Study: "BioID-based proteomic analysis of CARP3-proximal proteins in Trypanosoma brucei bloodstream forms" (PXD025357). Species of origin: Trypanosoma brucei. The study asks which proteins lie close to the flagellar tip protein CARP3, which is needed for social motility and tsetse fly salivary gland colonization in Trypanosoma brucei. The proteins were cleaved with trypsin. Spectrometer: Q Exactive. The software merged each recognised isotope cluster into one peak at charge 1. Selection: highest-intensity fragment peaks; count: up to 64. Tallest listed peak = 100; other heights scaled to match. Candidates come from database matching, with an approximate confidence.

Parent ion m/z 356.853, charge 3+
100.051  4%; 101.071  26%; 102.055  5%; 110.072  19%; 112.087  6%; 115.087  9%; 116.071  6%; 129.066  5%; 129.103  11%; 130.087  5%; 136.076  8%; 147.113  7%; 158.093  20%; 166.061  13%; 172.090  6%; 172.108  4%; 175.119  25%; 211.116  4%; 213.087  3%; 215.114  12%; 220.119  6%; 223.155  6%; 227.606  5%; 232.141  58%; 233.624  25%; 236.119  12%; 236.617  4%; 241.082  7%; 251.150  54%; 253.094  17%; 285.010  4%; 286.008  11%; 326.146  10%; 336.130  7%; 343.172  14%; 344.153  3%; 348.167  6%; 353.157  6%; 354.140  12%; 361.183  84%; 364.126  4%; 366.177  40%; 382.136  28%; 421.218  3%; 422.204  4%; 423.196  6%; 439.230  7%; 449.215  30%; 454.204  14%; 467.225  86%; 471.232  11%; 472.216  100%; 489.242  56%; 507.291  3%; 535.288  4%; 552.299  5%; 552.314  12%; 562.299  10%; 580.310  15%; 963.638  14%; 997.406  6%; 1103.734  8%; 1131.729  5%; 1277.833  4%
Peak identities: y(1) +R 175.12 | y(2) +G 232.14 | y(3) +E 361.18 | y(4) +Q 489.24 | b(2) +IH 251.15 | b(3) +D 366.18 | b(4) +T 467.23 | b(5) +L 580.31 | y(1)-NH3 158.09 | y(2)-NH3 215.11 | y(3)-H2O 343.17 | y(3)-NH3 344.15 | y(3)-H2O++ 172.09 | y(4)-H2O 471.23 | y(4)-NH3 472.22 | y(4)-H2O++ 236.12 | b(3)-H2O 348.17 | b(4)-H2O 449.22 | b(5)-H2O 562.30 | a(2) 223.16 | a(4) 439.23 | a(5) 552.31 | internal HD 253.09 | internal HDT-H2O 336.13 | internal HDT 354.14 | imm(Q) 101.07 | imm(E) 102.06 | imm(H) 110.07 | imm(R-NH3) 112.09
Putative IDs: {"IHDTLQEGR": 0.99}
Formula: C44H73N15O16
Calculated mass: 1067.5360 Da
Explained intensity: 74%
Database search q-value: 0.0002
Source protein: Casein kinase I isoform 2 (CK1.2, B9VVJ6)
Species: Trypanosoma brucei